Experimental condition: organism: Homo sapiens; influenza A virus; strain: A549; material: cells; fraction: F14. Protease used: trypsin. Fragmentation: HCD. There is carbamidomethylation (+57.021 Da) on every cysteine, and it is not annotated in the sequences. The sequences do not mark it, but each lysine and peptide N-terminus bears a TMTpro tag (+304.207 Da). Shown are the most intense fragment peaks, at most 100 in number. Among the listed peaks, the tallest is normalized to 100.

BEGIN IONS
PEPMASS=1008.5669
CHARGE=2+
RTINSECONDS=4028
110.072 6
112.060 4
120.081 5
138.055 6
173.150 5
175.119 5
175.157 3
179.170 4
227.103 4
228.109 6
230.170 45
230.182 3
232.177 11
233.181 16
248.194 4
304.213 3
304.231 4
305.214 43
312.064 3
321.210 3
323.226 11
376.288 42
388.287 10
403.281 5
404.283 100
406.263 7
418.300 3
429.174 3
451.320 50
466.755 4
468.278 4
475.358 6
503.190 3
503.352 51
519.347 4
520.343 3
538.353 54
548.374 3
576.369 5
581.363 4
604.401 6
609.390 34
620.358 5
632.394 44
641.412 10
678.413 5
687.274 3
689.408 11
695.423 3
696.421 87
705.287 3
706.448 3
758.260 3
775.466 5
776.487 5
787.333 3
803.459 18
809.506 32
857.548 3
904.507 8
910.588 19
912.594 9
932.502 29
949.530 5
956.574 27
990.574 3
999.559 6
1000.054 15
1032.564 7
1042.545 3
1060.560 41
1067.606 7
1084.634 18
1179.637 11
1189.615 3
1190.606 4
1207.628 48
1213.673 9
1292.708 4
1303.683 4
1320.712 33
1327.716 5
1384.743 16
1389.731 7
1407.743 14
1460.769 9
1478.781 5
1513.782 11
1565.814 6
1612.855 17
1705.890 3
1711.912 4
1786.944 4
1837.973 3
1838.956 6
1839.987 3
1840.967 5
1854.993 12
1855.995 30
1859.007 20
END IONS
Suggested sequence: VVEGNEQFISASK 99%
Precursor mass error: +0.4 ppm | Share of listed intensity explained: 72% | Cleavages seen: 12 of 12 | Taxon: Bos taurus | Precursor neutral mass: 2015.119 Da | Termini: one end was not made by the enzyme | Residues the ladder does not order: none
Marked peaks: 120.081 [immonium F]; 305.214 [whole tag]; 376.288 [a1+]; 404.283 [b1+]; 429.174 [int GNEQ]; 451.320 [y1+]; 475.358 [a2+]; 503.352 [b2+]; 520.343 [y2-H2O+]; 538.353 [y2+]; 604.401 [a3+]; 609.390 [y3+]; 632.394 [b3+]; 678.413 [y4-H2O+]; 696.421 [y4+]; 775.466 [a5+]; 803.459 [b5+]; 809.506 [y5+]; 904.507 [a6+]; 932.502 [b6+]; 956.574 [y6+]; 999.559 [precursor-H2O++]; 1000.054 [precursor-NH3++]; 1032.564 [a7+]; 1042.545 [b7-H2O+]; 1060.560 [b7+]; 1067.606 [y7-NH3+]; 1084.634 [y7+]; 1179.637 [a8+]; 1189.615 [b8-H2O+]; 1190.606 [b8-NH3+]; 1207.628 [b8+]; 1213.673 [y8+]; 1303.683 [b9-NH3+]; 1320.712 [b9+]; 1327.716 [y9+]; 1384.743 [y10+]; 1389.731 [b10-H2O+]; 1407.743 [b10+]; 1460.769 [b11-H2O+]; 1478.781 [b11+]; 1513.782 [y11+]; 1565.814 [b12+]; 1612.855 [y12+]